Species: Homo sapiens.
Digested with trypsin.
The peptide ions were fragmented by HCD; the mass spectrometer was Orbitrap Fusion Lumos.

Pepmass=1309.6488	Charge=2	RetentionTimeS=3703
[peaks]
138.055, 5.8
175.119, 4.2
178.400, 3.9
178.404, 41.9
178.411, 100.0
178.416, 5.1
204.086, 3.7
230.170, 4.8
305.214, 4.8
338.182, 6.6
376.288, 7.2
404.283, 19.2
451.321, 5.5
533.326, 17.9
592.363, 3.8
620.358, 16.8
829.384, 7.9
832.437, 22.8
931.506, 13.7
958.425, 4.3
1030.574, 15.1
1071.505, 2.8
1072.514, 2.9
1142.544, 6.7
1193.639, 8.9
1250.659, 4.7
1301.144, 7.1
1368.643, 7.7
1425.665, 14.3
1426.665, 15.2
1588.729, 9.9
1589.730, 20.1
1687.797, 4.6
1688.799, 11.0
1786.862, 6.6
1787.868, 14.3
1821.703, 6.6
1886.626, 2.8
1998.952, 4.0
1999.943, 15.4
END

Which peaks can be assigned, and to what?
175.119 -> y1, 338.182 -> y2, 829.384 -> y6, 958.425 -> y7, 1071.505 -> y8, 1142.544 -> y9, 1368.643 -> y11, 1425.665 -> y12, 1588.729 -> y13, 1687.797 -> y14, 1786.862 -> y15, 1998.952 -> y17, 404.283 -> b1, 533.326 -> b2, 620.358 -> b3, 832.437 -> b5, 931.506 -> b6, 1030.574 -> b7, 1193.639 -> b8, 1250.659 -> b9, 376.288 -> a1, 592.363 -> a3, 1301.144 -> p-NH3++, 305.214 -> whole tag, 1072.514 -> y8 isotope, 1426.665 -> y12 isotope

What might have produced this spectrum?
- (tmtpro)-VESPDVVYGPEAIEAQYEYR, near certain, 99%

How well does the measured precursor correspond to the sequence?
Calculated m/z 1309.6509 implies an error of -1.6 ppm.